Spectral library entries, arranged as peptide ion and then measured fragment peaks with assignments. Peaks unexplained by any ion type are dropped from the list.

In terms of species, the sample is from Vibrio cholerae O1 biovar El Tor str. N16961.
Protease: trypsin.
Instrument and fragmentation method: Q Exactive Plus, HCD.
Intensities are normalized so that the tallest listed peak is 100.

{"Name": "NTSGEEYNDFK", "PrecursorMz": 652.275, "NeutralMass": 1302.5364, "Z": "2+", "peaks": [
  {"productMz": 102.055, "int": 7, "label": "imm E"},
  {"productMz": 120.081, "int": 59, "label": "imm F"},
  {"productMz": 129.102, "int": 40, "label": "y1-H2O"},
  {"productMz": 130.085, "int": 13, "label": "y1-NH3"},
  {"productMz": 136.075, "int": 100, "label": "imm Y"},
  {"productMz": 145.060, "int": 8, "label": "int(SG)"},
  {"productMz": 147.112, "int": 50, "label": "y1"},
  {"productMz": 187.070, "int": 7, "label": "int(GE)"},
  {"productMz": 188.103, "int": 62, "label": "a2"},
  {"productMz": 198.086, "int": 22, "label": "b2-H2O"},
  {"productMz": 199.070, "int": 10, "label": "b2-NH3"},
  {"productMz": 216.097, "int": 76, "label": "b2"},
  {"productMz": 285.116, "int": 10, "label": "b3-H2O"},
  {"productMz": 294.179, "int": 38, "label": "y2"},
  {"productMz": 409.207, "int": 10, "label": "y3"},
  {"productMz": 523.246, "int": 10, "label": "y4"},
  {"productMz": 686.310, "int": 30, "label": "y5"},
  {"productMz": 815.348, "int": 33, "label": "y6"},
  {"productMz": 944.389, "int": 22, "label": "y7"},
  {"productMz": 1001.417, "int": 61, "label": "y8"},
  {"productMz": 1070.440, "int": 9, "label": "y9-H2O"},
  {"productMz": 1088.451, "int": 77, "label": "y9"}
]}
Probability: 0.99